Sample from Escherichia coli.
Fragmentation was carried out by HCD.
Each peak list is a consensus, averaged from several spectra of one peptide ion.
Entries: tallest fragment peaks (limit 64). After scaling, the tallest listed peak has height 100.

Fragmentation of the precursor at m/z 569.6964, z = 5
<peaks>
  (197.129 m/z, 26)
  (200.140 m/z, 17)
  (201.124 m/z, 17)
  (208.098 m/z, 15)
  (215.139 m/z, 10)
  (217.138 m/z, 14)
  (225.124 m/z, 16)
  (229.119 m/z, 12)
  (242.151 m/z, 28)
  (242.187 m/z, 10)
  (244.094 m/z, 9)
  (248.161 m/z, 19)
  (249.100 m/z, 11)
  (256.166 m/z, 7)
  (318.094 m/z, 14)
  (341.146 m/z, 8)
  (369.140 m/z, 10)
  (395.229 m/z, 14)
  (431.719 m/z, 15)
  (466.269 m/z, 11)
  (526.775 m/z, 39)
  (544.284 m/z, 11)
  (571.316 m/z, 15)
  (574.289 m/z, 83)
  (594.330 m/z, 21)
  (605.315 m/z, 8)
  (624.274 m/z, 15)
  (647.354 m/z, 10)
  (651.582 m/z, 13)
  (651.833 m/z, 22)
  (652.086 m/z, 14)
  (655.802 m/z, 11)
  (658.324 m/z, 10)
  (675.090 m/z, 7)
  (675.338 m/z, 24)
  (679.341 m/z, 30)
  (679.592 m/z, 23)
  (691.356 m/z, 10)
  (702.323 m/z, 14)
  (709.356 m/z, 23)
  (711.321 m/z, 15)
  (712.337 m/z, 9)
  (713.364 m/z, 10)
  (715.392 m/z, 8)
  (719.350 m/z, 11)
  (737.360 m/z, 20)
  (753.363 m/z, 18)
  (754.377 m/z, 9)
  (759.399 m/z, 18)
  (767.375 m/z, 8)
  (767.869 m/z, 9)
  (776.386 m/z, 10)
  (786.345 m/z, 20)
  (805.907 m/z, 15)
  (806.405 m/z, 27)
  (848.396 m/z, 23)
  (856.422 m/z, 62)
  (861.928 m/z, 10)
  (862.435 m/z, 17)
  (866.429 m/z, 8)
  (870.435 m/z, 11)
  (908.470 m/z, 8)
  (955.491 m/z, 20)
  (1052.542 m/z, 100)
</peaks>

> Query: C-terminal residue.
K = lysine.

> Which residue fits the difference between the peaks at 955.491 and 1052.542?
The peaks are 97.051 apart, matching proline (P) with residue mass 97.053.

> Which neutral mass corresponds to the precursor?
A neutral mass of 2843.446 Da follows from (m/z − 1.00728) × 5.

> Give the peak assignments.
y2 +TK at 248.161; y3 +F at 395.229; y4 +A at 466.269; y5 +Q at 594.330; y6 +D at 709.356; y7 +F at 856.422; y8 +V at 955.491; y9 +P at 1052.542; y9²⁺ at 526.775; y11²⁺ +LK at 647.354; y14²⁺ +SDD at 805.907; y19³⁺ at 713.364; y22³⁺ +AAH at 806.405; b2 +LQ at 242.151; b15²⁺ at 776.386; b24³⁺ at 866.429; y6-H2O at 691.356; b2-NH3 at 225.124; b9-NH3 at 848.396; b15-H2O²⁺ at 767.375; b15-NH3²⁺ at 767.869; PV internal at 197.129; DL-CO internal at 201.124; DL internal at 229.119; LK internal at 242.187; DQ internal at 244.094; SDD internal at 318.094; PVFDQA internal at 658.324

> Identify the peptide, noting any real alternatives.
* LQADAAHSALKQSDDLKPVFDQAFTK 99%

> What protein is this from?
Uncharacterized protein YiaF (yiaF, P0ADK0), residues 130 to 155.

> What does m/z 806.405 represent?
The ion observed at m/z 806.405 is y22³⁺. It represents the last 22 residues (AAHSALKQSDDLKPVFDQAFTK), charge 3+.

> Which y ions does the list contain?
y2, y3, y4, y5, y6, y7, y8, y9, y11, y14, y19 and y22.

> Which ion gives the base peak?
You are looking at y9 at m/z 1052.542, which corresponds to the last 9 residues (PVFDQAFTK), charge 1+.